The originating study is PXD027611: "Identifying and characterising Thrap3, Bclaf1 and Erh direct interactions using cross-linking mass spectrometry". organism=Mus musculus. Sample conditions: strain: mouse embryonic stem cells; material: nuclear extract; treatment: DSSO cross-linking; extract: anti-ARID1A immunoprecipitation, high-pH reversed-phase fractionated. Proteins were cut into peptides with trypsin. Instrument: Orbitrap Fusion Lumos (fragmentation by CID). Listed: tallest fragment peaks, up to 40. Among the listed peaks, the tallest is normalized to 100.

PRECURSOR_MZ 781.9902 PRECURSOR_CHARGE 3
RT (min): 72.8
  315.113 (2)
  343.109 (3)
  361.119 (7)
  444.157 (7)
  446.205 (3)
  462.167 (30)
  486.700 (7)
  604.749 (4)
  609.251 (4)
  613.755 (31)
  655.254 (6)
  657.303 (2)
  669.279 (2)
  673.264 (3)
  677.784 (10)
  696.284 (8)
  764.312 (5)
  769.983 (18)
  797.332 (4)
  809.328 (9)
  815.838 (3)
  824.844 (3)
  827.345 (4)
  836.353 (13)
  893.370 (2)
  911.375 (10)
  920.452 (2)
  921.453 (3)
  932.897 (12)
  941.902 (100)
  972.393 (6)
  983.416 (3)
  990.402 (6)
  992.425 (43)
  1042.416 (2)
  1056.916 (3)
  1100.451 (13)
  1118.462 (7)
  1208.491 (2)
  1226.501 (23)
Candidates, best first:
1) [+27.9949]-NSMTPNPGYQPSMNTSDMMGR - more likely than not, 80%
2) NS[+27.9949]MTPNPGYQPSMNTSDMMGR - less likely, 5%
3) none of these - less likely, 15%
The fragments leave the site open.
Source protein: AT-rich interactive domain-containing protein 1A (Arid1a, A2BH40)
Position in protein: 1204-1224
Organism: Mus musculus
Interpreted peaks, assuming the first:
941.902,y17^2
992.425,y18^2
613.755,y11^2
462.167,b4
1226.501,y11
1100.451,b10-H2O
836.353,y15^2
932.897,y17-H2O^2
677.784,y12^2
911.375,y8
809.328,b8-H2O
696.284,y6
1118.462,b10
361.119,b3
444.157,b4-H2O
655.254,b6-H2O
972.393,b9-H2O
990.402,b9
797.332,y7
604.749,y11-H2O^2
609.251,y5
827.345,b8
343.109,b3-H2O
673.264,b6
446.205,PGYQ internal
983.416,y18-H2O^2
657.303,PNPGYQ internal
893.370,y16^2
1042.416,y9
1208.491,y11-H2O